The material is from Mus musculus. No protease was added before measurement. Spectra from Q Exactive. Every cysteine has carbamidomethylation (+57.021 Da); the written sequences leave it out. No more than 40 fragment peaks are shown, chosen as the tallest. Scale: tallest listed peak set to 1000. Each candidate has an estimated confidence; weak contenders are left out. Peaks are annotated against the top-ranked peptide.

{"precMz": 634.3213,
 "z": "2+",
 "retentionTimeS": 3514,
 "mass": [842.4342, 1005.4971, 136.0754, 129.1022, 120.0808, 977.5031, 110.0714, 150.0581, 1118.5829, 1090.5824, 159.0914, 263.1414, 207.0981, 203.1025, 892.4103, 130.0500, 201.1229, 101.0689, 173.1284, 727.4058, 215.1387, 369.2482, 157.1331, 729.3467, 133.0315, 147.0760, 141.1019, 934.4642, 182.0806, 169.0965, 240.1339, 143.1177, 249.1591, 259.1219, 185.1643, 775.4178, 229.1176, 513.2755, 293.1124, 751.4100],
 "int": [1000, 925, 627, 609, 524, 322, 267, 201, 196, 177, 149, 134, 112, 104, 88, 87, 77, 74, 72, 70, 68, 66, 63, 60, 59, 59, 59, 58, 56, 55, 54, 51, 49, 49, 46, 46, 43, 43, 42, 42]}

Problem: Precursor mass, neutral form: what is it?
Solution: Multiplying (m/z − 1.00728) by 2 gives a neutral mass of 1266.628 Da.

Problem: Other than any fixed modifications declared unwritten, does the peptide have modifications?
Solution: Nope.

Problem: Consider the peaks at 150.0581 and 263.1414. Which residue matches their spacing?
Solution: Spacing 113.0833 -> leucine or isoleucine (L/I), residue mass 113.0841.

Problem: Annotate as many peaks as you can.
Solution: 150.0581 y1 +M, 263.1414 y2 +L, 513.2755 b5, 727.4058 b7 +LT, 842.4342 b8 +D, 1005.4971 b9 +Y, 1118.5829 b10 +L, 157.1331 a2, 977.5031 a9, 1090.5824 a10, 201.1229 DL-CO internal, 215.1387 LT internal, 229.1176 DL internal, 136.0754 Y immonium

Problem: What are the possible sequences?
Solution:
* LAGRDLTDYLM (99%)

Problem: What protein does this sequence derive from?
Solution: Actin, cytoplasmic 2 (Actg1, P63260), residues 180 to 190 (shared; other genes: 7).

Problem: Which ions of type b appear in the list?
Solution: b5, b7, b8, b9 and b10.

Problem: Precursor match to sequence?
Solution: The calculated value is m/z 634.3212, and the resulting error is +0.2 ppm.